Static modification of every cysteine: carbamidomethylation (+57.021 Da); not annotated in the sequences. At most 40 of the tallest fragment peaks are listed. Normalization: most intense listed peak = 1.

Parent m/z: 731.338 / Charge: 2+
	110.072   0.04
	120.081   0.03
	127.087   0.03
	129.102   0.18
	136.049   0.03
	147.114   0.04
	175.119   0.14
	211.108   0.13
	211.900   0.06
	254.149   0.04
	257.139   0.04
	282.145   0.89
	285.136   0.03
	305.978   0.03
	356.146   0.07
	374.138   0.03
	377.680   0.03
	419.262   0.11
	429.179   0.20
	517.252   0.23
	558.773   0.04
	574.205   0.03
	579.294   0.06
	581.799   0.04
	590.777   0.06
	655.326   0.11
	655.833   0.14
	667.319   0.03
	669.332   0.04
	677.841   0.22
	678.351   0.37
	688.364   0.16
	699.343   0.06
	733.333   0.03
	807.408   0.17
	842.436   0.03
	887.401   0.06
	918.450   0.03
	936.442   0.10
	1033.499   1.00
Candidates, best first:
  LN[Ammonia-loss]AM[Oxidation]PEEVCSGKK - fair, 75%
Precursor neutral mass: 1460.661 Da
What each peak is: 129.10 is y1-H2O; 147.11 is y1; 211.11 is b2; 254.15 is a3; 282.15 is b3; 356.15 is int PEE; 374.14 is int M[Oxidation]PE; 419.26 is y4; 429.18 is b4; 517.25 is y9++; 558.77 is y10-CH4SO++; 579.29 is y5; 590.78 is y10++; 678.35 is y6; 699.34 is precursor-CH4SO++; 807.41 is y7; 918.45 is y8-H2O; 936.44 is y8; 1033.50 is y9

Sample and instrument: Derived from Clostridioides difficile 630. The sample: strain: 630; material: spores; extract: total spore proteins, urea 8 M. The proteins had been digested by trypsin. Peptides were fragmented with HCD and the spectra were recorded on Q Exactive HF.